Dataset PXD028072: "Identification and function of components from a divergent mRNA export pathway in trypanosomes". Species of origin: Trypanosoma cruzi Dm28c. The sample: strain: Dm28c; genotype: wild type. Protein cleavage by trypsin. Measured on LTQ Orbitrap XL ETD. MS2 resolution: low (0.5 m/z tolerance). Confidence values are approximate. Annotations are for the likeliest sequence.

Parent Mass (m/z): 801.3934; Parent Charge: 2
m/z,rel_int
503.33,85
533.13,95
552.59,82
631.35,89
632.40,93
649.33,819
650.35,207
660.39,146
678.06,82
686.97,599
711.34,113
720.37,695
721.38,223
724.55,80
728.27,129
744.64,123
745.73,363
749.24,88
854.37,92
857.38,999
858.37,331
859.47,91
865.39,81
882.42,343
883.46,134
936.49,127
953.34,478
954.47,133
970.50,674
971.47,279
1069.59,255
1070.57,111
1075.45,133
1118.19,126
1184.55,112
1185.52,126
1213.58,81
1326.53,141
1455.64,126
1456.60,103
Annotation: y5 (649.33); y6 (720.37); y7 (857.38); y8 (970.50); y9 (1069.59); y10 (1184.55); y12(2+) (686.97); y13(2+) (744.64); b5 (533.13); b8 (882.42); b9 (953.34); b11 (1213.58); b12 (1326.53); b13 (1455.64); y5-H2O (631.35); b8-NH3 (865.39); a8 (854.37); a11 (1185.52); b7-NH3 or b13(2+) (728.27); y5 13C (650.35); y6 13C (721.38); y7 13C (858.37); b8 13C (883.46); b9 13C (954.47); y8 13C (971.47); y9 13C (1070.57); b13 13C (1456.60)
Assignment: NDSTDVLHAPYLEK [99%]
Elemental formula: C70H108N18O25 | Calculated mass: 1600.7733 Da | Precursor mass error: -0.7 ppm | Intensity explained: 82% | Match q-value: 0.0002 | Precursor neutral mass: 1600.772 Da